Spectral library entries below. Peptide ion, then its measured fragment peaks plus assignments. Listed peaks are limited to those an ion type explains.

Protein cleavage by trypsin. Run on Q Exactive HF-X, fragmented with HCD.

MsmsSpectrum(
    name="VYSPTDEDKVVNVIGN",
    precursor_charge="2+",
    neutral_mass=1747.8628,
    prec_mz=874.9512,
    moz=np.array([133.063,136.078,171.116,173.058,185.168,186.126,190.085,213.162,214.122,235.147,251.106,263.143,270.185,286.144,303.171,313.192,314.139,327.207,350.176,401.172,535.285,558.212,592.802,665.820,674.333,686.310,700.366,723.866,1134.545,1184.597,1233.616,1347.669,1399.717,1446.734,1486.763]),
    h=np.array([54.6,56.8,11.6,31.8,9.7,16.8,65.1,9.9,43.1,100.0,17.2,83.5,21.6,11.1,70.9,21.3,9.5,14.5,48.5,9.3,11.5,12.0,24.9,13.6,24.2,13.9,10.6,13.0,19.3,30.2,19.5,19.3,19.6,20.7,15.0]),
    ann=["y_1+","imm. Y","internal-IG","y_2-NH3+","internal-VI-CO","internal-VN-CO","y_2+","internal-VI","internal-VN","a_2+","internal-YS","b_2+","internal-VIG","y_3-NH3+","y_3+","internal-VVN","internal-PTD","internal-NVI","b_3+","internal-SPTD","y_10-NH3++","internal-PTDED","y_11-NH3++","b_12-NH3++","b_12++","internal-PTDEDK","y_13++","b_13++","b_10+","y_11-NH3+","b_11+","b_12+","y_13+","b_13+","y_14+"]
)
P(correct): 0.99

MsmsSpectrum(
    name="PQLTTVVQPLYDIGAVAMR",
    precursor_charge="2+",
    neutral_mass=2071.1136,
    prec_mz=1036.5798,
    moz=np.array([101.073,175.121,198.127,226.122,306.164,311.211,339.207,377.201,401.246,412.262,415.262,422.246,438.278,440.256,476.271,523.295,541.306,612.381,622.365,640.375,711.445,717.417,721.434,739.445,832.450,849.494,867.505,995.514,1027.574,1108.590,1205.651,1315.710,1316.687,1333.712,1432.781,1531.852,1632.900,1733.948,1847.039]),
    h=np.array([2.1,4.3,6.6,61.8,2.0,3.1,44.8,7.1,2.1,2.1,2.7,18.1,2.2,23.5,2.7,18.9,12.6,6.8,26.9,19.9,3.2,18.2,8.5,12.8,7.7,7.8,12.1,6.4,3.3,3.1,100.0,4.2,13.7,40.5,50.4,13.6,12.1,10.1,6.5]),
    ann=["imm. Q","y_1+","a_2+","b_2+","y_2+","a_3+","b_3+","y_3+","internal-TTVV","a_4+","internal-LTTV","b_4-H2O+","internal-VQPL","b_4+","y_4+","b_5-H2O+","b_5+","a_6+","b_6-H2O+","b_6+","a_7+","y_7+","b_7-H2O+","b_7+","y_8+","b_8-H2O+","b_8+","y_9+","p-H2O++","y_10+","y_11+","y_12-H2O+","y_12-NH3+","y_12+","y_13+","y_14+","y_15+","y_16+","y_17+"]
)
P(correct): 0.99

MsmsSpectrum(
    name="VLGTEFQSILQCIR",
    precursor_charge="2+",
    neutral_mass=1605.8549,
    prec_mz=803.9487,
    moz=np.array([120.083,175.122,185.168,213.163,270.112,270.184,288.124,353.223,371.237,391.217,482.267,519.278,632.366,745.456,832.480,960.543,1107.614,1236.654,1337.698,1394.724]),
    h=np.array([47.2,20.0,93.3,50.9,28.9,16.6,17.4,10.9,11.6,28.3,13.0,36.5,61.3,23.9,100.0,69.8,78.0,36.1,12.6,65.2]),
    ann=["imm. F","y_1+","a_2+","b_2+","internal-GTE-H2O","b_3+","internal-GTE","b_4-H2O+","b_4+","y_3+","b_5-H2O+","y_4+","y_5+","y_6+","y_7+","y_8+","y_9+","y_10+","y_11+","y_12+"]
)
P(correct): 0.99